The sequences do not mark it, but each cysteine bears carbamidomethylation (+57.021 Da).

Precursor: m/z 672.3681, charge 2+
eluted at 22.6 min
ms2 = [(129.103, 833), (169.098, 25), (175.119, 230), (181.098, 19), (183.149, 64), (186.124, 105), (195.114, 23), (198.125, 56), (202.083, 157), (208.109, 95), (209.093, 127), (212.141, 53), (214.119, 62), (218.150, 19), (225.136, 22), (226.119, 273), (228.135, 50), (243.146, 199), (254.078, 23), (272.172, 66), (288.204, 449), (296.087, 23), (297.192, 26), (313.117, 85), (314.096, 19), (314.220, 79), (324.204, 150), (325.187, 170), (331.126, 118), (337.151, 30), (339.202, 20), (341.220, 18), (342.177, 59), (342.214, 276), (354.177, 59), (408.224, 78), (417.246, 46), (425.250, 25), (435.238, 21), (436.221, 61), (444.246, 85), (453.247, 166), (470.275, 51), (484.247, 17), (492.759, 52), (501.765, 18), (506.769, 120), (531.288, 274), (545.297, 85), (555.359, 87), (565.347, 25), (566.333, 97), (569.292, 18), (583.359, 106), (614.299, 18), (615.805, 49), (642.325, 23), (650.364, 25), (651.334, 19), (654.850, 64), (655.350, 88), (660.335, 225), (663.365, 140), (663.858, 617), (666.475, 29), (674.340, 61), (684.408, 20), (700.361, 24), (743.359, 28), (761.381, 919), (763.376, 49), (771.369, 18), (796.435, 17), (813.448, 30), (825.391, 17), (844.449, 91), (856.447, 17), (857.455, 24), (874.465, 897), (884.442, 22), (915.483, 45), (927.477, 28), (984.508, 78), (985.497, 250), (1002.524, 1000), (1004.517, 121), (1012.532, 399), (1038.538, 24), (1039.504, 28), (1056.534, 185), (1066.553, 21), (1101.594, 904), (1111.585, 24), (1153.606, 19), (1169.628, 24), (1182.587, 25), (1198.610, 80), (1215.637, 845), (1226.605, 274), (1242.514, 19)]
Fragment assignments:
y8+ 1002.52
y6+ 761.38
y9+ 1101.59
y7+ 874.47
y10+ 1215.64
prec-NH3++ 663.86
y2+ 288.20
b3+ 342.21
y4+ 531.29
b2-NH3+ 226.12
y8-NH3+ 985.50
y1+ 175.12
y5+ 660.34
b2+ 243.15
b9+ 1056.53
b3-NH3+ 325.19
b4-NH3+ 453.25
b3-H2O+ 324.20
prec-H2O++ 663.37
b5+ 583.36
NV-CO internal 186.12
b5-NH3+ 566.33
a5+ 555.36
y10-NH3+ 1198.61
a3+ 314.22
y8-H2O+ 984.51
NV internal 214.12
NVQ internal 342.18
y8-H2O++ 492.76
b4+ 470.28
VQ internal 228.14
y3+ 417.25
b7+ 813.45
b9-NH3+ 1039.50
b5-H2O+ 565.35
b10+ 1169.63
y5-H2O+ 642.33
b2-H2O+ 225.14
b6+ 684.41
VQL internal 341.22
y8++ 501.77
y7-H2O+ 856.45
Top hit: KNVQLTENEIR
Certainty: very high, 99%
Elemental formula: C56H98N18O20
Precursor mass error: +0.9 ppm
Matched intensity: 70%
Bonds covered: 10 of 10
Protein match: Serine/threonine-protein phosphatase PP1-alpha catalytic subunit (PPP1CA, P62136)
Organism: Homo sapiens

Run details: organism=Homo sapiens. The data were collected using HCD fragmentation.